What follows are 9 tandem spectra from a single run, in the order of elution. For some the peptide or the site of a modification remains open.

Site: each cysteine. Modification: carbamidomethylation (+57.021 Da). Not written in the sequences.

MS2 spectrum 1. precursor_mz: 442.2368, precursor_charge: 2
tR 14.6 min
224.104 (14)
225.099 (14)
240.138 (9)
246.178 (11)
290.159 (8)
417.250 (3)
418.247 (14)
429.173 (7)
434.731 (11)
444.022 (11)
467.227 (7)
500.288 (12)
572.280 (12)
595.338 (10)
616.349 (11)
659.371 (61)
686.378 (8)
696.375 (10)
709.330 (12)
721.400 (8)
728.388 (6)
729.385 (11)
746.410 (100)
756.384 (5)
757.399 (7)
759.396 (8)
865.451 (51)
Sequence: HSLELER
How sure: 95%
Mods: none
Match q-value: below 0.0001
Neutral mass: 882.459 Da
Ions assigned:
224.104 (14) [?]
225.099 (14) [b2]
240.138 (9) [?]
246.178 (11) [?]
290.159 (8) [?]
417.250 (3) [y3]
418.247 (14) [?]
429.173 (7) [?]
434.731 (11) [?]
444.022 (11) [?]
467.227 (7) [b4]
500.288 (12) [?]
572.280 (12) [?]
595.338 (10) [?]
616.349 (11) [?]
659.371 (61) [y5]
686.378 (8) [?]
696.375 (10) [?]
709.330 (12) [?]
721.400 (8) [?]
728.388 (6) [y6-H2O]
729.385 (11) [y6-NH3]
746.410 (100) [y6]
756.384 (5) [?]
757.399 (7) [?]
759.396 (8) [?]
865.451 (51) [?]

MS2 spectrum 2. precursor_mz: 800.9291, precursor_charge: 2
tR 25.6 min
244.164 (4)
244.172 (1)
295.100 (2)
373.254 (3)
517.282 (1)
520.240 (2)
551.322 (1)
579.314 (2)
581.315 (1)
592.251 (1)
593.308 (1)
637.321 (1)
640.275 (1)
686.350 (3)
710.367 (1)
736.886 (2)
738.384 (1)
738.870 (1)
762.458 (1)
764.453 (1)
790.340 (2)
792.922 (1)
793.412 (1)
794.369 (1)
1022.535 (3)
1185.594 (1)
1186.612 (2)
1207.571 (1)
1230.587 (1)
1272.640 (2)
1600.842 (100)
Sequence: KTVSYMEYQVKPK
How sure: 90%
Mods: none
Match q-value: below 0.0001
From protein: Amino acid/amide ABC transporter substrate-binding protein, HAAT family (SAMN05444388_105126, A0A1M5NUA1)
Protein's organism: Flavobacterium johnsoniae
Neutral mass: 1599.844 Da
Ions assigned:
244.164 (4) [y2]
244.172 (1) [?]
295.100 (2) [?]
373.254 (3) [?]
517.282 (1) [?]
520.240 (2) [?]
551.322 (1) [a5]
579.314 (2) [b5]
581.315 (1) [?]
592.251 (1) [?]
593.308 (1) [y9^2]
637.321 (1) [?]
640.275 (1) [?]
686.350 (3) [y11^2]
710.367 (1) [b6]
736.886 (2) [y12^2]
738.384 (1) [?]
738.870 (1) [?]
762.458 (1) [y6]
764.453 (1) [?]
790.340 (2) [?]
792.922 (1) [?]
793.412 (1) [?]
794.369 (1) [?]
1022.535 (3) [y8]
1185.594 (1) [y9]
1186.612 (2) [?]
1207.571 (1) [?]
1230.587 (1) [?]
1272.640 (2) [y10]
1600.842 (100) [precursor]

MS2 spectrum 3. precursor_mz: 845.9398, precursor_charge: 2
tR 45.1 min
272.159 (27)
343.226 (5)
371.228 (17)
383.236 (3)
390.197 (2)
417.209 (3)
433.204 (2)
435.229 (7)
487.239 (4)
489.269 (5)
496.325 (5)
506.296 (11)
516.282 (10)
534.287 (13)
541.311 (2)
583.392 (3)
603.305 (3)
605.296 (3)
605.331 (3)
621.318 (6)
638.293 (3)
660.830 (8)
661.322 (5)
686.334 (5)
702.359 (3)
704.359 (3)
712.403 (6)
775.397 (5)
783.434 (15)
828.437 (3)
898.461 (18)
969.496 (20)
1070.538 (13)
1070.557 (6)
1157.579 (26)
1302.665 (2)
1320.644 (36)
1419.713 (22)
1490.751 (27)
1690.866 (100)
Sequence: TVAVYSTADAESLHVK
How sure: 99%
Mods: none
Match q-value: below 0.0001
Neutral mass: 1689.865 Da
Ions assigned:
272.159 (27) [b3]
343.226 (5) [?]
371.228 (17) [b4]
383.236 (3) [y3]
390.197 (2) [?]
417.209 (3) [?]
433.204 (2) [?]
435.229 (7) [?]
487.239 (4) [?]
489.269 (5) [?]
496.325 (5) [y4]
506.296 (11) [a5]
516.282 (10) [b5-H2O]
534.287 (13) [b5]
541.311 (2) [?]
583.392 (3) [?]
603.305 (3) [b6-H2O]
605.296 (3) [?]
605.331 (3) [?]
621.318 (6) [b6]
638.293 (3) [?]
660.830 (8) [y12^2]
661.322 (5) [?]
686.334 (5) [?]
702.359 (3) [?]
704.359 (3) [b7-H2O]
712.403 (6) [y6]
775.397 (5) [b8-H2O]
783.434 (15) [y7]
828.437 (3) [?]
898.461 (18) [y8]
969.496 (20) [y9]
1070.538 (13) [?]
1070.557 (6) [y10]
1157.579 (26) [y11]
1302.665 (2) [?]
1320.644 (36) [y12]
1419.713 (22) [y13]
1490.751 (27) [y14]
1690.866 (100) [precursor]

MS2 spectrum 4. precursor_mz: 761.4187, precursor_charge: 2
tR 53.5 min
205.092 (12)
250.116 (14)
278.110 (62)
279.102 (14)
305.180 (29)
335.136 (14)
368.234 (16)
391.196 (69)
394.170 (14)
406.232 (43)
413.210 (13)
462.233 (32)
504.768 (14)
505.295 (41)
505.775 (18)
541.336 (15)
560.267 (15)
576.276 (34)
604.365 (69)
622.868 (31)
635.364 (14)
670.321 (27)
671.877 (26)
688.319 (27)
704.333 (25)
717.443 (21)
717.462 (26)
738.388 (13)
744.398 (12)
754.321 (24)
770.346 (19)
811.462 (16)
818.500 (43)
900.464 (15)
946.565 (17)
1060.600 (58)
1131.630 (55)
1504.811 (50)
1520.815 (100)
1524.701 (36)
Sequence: YNLANQTIVVTASK
How sure: 99%
Mods: none
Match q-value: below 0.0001
From protein: SusC-like TonB-dependent receptor (Fjoh_3802, A5FDB2)
Protein's organism: Flavobacterium johnsoniae
Neutral mass: 1520.823 Da
Ions assigned:
205.092 (12) [?]
250.116 (14) [a2]
278.110 (62) [b2]
279.102 (14) [?]
305.180 (29) [y3]
335.136 (14) [?]
368.234 (16) [?]
391.196 (69) [b3]
394.170 (14) [?]
406.232 (43) [y4]
413.210 (13) [internal NLAN]
462.233 (32) [b4]
504.768 (14) [?]
505.295 (41) [y5]
505.775 (18) [?]
541.336 (15) [?]
560.267 (15) [?]
576.276 (34) [b5]
604.365 (69) [y6]
622.868 (31) [y12^2]
635.364 (14) [?]
670.321 (27) [?]
671.877 (26) [?]
688.319 (27) [?]
704.333 (25) [b6]
717.443 (21) [y7]
717.462 (26) [?]
738.388 (13) [?]
744.398 (12) [?]
754.321 (24) [?]
770.346 (19) [?]
811.462 (16) [?]
818.500 (43) [y8]
900.464 (15) [b8-H2O]
946.565 (17) [y9]
1060.600 (58) [y10]
1131.630 (55) [y11]
1504.811 (50) [?]
1520.815 (100) [?]
1524.701 (36) [?]

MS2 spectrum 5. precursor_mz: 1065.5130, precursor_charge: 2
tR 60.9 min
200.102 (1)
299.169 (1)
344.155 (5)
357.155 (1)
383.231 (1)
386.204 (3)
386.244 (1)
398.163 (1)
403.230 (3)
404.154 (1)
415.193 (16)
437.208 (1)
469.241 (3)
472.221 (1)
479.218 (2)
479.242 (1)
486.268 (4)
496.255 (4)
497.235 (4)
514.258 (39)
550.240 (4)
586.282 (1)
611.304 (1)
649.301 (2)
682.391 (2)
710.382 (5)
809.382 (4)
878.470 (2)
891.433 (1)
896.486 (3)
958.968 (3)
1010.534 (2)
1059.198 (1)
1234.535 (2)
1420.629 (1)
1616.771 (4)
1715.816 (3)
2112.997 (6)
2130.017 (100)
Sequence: SQQAVPVSVNGGDEIVEMDR
How sure: 90%
Mods: none
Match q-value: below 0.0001
From protein: Dihydrolipoamide acetyltransferase component of pyruvate dehydrogenase complex (SAMN05444388_102569, A0A1M5JJQ7)
Protein's organism: Flavobacterium johnsoniae
Neutral mass: 2129.011 Da
Ions assigned:
200.102 (1) [?]
299.169 (1) [internal QAV]
344.155 (5) [b3]
357.155 (1) [?]
383.231 (1) [internal VPVS]
386.204 (3) [?]
386.244 (1) [?]
398.163 (1) [b4-NH3]
403.230 (3) [?]
404.154 (1) [y3-NH3]
415.193 (16) [b4]
437.208 (1) [?]
469.241 (3) [?]
472.221 (1) [?]
479.218 (2) [?]
479.242 (1) [?]
486.268 (4) [a5]
496.255 (4) [b5-H2O]
497.235 (4) [b5-NH3]
514.258 (39) [b5]
550.240 (4) [?]
586.282 (1) [?]
611.304 (1) [b6]
649.301 (2) [y5]
682.391 (2) [a7]
710.382 (5) [b7]
809.382 (4) [?]
878.470 (2) [b9-H2O]
891.433 (1) [y7]
896.486 (3) [b9]
958.968 (3) [?]
1010.534 (2) [b10]
1059.198 (1) [?]
1234.535 (2) [y11]
1420.629 (1) [y13]
1616.771 (4) [y15]
1715.816 (3) [y16]
2112.997 (6) [?]
2130.017 (100) [precursor]

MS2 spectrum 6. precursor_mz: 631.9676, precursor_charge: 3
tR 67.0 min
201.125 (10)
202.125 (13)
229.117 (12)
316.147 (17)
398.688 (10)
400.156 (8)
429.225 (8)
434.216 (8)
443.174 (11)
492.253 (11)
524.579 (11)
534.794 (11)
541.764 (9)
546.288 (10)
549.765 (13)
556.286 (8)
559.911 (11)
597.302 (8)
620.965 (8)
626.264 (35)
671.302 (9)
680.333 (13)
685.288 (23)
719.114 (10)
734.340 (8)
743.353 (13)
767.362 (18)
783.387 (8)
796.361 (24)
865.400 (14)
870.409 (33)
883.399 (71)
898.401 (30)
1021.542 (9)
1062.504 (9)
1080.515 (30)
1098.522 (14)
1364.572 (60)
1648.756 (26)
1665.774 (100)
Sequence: DLSLNHSMISLGSCTMK
How sure: 99%
Mods: only the fixed ones
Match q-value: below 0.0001
From protein: Glycine dehydrogenase (decarboxylating) (gcvP, A5FMT0)
Protein's organism: Flavobacterium johnsoniae
Neutral mass: 1892.881 Da
Ions assigned:
201.125 (10) [a2]
202.125 (13) [?]
229.117 (12) [b2]
316.147 (17) [b3]
398.688 (10) [y7^2]
400.156 (8) [?]
429.225 (8) [?]
434.216 (8) [?]
443.174 (11) [?]
492.253 (11) [?]
524.579 (11) [?]
534.794 (11) [?]
541.764 (9) [?]
546.288 (10) [?]
549.765 (13) [b10^2]
556.286 (8) [?]
559.911 (11) [?]
597.302 (8) [b11-H2O^2]
620.965 (8) [?]
626.264 (35) [y5]
671.302 (9) [?]
680.333 (13) [b6]
685.288 (23) [?]
719.114 (10) [?]
734.340 (8) [?]
743.353 (13) [?]
767.362 (18) [b7]
783.387 (8) [?]
796.361 (24) [y7]
865.400 (14) [y8-H2O]
870.409 (33) [a8]
883.399 (71) [y8]
898.401 (30) [b8]
1021.542 (9) [?]
1062.504 (9) [?]
1080.515 (30) [b10-H2O]
1098.522 (14) [b10]
1364.572 (60) [?]
1648.756 (26) [y15-NH3]
1665.774 (100) [y15]

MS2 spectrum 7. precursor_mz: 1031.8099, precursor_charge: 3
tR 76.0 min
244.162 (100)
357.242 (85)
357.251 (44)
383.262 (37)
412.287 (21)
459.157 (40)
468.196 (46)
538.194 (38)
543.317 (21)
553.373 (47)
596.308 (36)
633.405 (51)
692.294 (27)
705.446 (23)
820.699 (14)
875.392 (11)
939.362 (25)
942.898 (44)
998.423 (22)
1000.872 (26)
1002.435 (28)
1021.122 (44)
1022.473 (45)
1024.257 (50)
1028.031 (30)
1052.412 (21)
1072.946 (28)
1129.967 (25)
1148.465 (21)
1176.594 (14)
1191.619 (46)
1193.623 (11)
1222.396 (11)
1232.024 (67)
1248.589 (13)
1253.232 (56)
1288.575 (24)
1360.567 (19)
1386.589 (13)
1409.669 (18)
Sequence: VLLGGLTCDSDDYYNSEQNMNAIYLPK
How sure: 60%
Neutral mass: 3092.408 Da
Ions assigned:
244.162 (100) [y2]
357.242 (85) [?]
357.251 (44) [y3]
383.262 (37) [b4]
412.287 (21) [?]
459.157 (40) [?]
468.196 (46) [?]
538.194 (38) [?]
543.317 (21) [?]
553.373 (47) [b6]
596.308 (36) [y10^2]
633.405 (51) [y5]
692.294 (27) [?]
705.446 (23) [?]
820.699 (14) [?]
875.392 (11) [?]
939.362 (25) [?]
942.898 (44) [?]
998.423 (22) [?]
1000.872 (26) [?]
1002.435 (28) [?]
1021.122 (44) [?]
1022.473 (45) [?]
1024.257 (50) [?]
1028.031 (30) [?]
1052.412 (21) [?]
1072.946 (28) [?]
1129.967 (25) [?]
1148.465 (21) [?]
1176.594 (14) [?]
1191.619 (46) [y10]
1193.623 (11) [?]
1222.396 (11) [?]
1232.024 (67) [?]
1248.589 (13) [?]
1253.232 (56) [?]
1288.575 (24) [?]
1360.567 (19) [?]
1386.589 (13) [?]
1409.669 (18) [?]

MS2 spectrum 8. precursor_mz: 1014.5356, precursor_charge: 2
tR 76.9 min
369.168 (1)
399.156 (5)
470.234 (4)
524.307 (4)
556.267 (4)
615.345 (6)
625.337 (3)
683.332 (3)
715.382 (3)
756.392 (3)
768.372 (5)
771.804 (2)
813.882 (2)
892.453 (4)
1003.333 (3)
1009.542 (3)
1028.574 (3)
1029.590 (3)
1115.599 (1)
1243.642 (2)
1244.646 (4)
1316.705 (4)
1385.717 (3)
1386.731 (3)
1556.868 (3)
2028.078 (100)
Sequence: LGQSSGIAAQSLEYVLTYK
How sure: 90%
Mods: none
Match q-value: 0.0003
From protein: Transporter, hydrophobe/amphiphile efflux-1 (HAE1) family (Fjoh_4408, A5FBL0)
Protein's organism: Flavobacterium johnsoniae
Neutral mass: 2027.057 Da
Ions assigned:
369.168 (1) [?]
399.156 (5) [?]
470.234 (4) [?]
524.307 (4) [y4]
556.267 (4) [?]
615.345 (6) [?]
625.337 (3) [b7-H2O]
683.332 (3) [?]
715.382 (3) [?]
756.392 (3) [?]
768.372 (5) [?]
771.804 (2) [?]
813.882 (2) [?]
892.453 (4) [?]
1003.333 (3) [?]
1009.542 (3) [?]
1028.574 (3) [y8]
1029.590 (3) [?]
1115.599 (1) [y9]
1243.642 (2) [y10]
1244.646 (4) [?]
1316.705 (4) [?]
1385.717 (3) [y12]
1386.731 (3) [y12 isotope]
1556.868 (3) [?]
2028.078 (100) [?]

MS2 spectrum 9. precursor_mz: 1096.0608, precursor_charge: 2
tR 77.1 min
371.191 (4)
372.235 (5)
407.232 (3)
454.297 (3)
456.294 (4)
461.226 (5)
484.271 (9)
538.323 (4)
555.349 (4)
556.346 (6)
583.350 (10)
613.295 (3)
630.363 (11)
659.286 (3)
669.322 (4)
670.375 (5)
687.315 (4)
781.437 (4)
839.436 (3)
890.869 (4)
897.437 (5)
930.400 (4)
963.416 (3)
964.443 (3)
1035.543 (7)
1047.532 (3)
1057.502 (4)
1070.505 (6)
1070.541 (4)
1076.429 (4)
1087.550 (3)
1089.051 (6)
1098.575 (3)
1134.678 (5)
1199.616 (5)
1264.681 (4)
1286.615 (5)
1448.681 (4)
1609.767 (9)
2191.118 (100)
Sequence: VEGLALSEEEVEYLNNLAAK
How sure: 90%
Mods: none
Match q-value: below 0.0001
From protein: Phosphoribosylformylglycinamidine synthase (purL, A5FAQ1)
Protein's organism: Flavobacterium johnsoniae
Neutral mass: 2190.107 Da
Ions assigned:
371.191 (4) [?]
372.235 (5) [?]
407.232 (3) [?]
454.297 (3) [?]
456.294 (4) [?]
461.226 (5) [?]
484.271 (9) [?]
538.323 (4) [?]
555.349 (4) [a6]
556.346 (6) [?]
583.350 (10) [b6]
613.295 (3) [?]
630.363 (11) [y6]
659.286 (3) [?]
669.322 (4) [?]
670.375 (5) [b7]
687.315 (4) [?]
781.437 (4) [?]
839.436 (3) [?]
890.869 (4) [?]
897.437 (5) [?]
930.400 (4) [?]
963.416 (3) [?]
964.443 (3) [?]
1035.543 (7) [y9]
1047.532 (3) [?]
1057.502 (4) [b10]
1070.505 (6) [?]
1070.541 (4) [?]
1076.429 (4) [?]
1087.550 (3) [precursor-NH3^2]
1089.051 (6) [?]
1098.575 (3) [?]
1134.678 (5) [?]
1199.616 (5) [?]
1264.681 (4) [?]
1286.615 (5) [?]
1448.681 (4) [b13]
1609.767 (9) [?]
2191.118 (100) [precursor]

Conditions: The sample under study is from Flavobacterium johnsoniae. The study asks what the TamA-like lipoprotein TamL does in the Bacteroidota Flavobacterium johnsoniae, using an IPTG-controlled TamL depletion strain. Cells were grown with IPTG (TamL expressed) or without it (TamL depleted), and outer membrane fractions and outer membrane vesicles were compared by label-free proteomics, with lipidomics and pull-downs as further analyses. Sample conditions: medium: CYE medium. The protease here was trypsin. The data come from timsTOF Pro.